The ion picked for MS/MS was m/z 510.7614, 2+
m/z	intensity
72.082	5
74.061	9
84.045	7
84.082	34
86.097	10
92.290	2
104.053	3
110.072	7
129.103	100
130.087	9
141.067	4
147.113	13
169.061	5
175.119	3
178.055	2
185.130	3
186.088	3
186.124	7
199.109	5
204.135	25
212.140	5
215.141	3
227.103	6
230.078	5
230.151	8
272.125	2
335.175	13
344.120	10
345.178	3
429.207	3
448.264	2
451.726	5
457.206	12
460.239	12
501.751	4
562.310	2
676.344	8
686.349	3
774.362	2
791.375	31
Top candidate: TKDNNLMGK [firm, 99%]
Modifications: none
Precursor error: +1.2 ppm
Cleavages seen: 7 of 8
Observed mass: 1019.508 Da
What each peak is:
74.061	a1
84.082	immonium K-NH3
86.097	immonium L/I
104.053	immonium M
129.103	y1-H2O
130.087	y1-NH3
147.113	y1
186.124	y2-H2O
204.135	y2
212.140	b2-H2O
230.078	internal DN
230.151	b2
335.175	y3
344.120	internal DNN
345.178	b3
448.264	y4
451.726	y8-NH3²⁺
457.206	internal DNNL
460.239	y8²⁺
676.344	y6
686.349	b6
791.375	y7

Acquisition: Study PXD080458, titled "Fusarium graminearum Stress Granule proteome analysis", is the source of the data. The sample originates from Fusarium graminearum. Sample details: extract: stress granule-enriched fraction. Peptides were generated by digestion with trypsin. The instrument used was Q Exactive.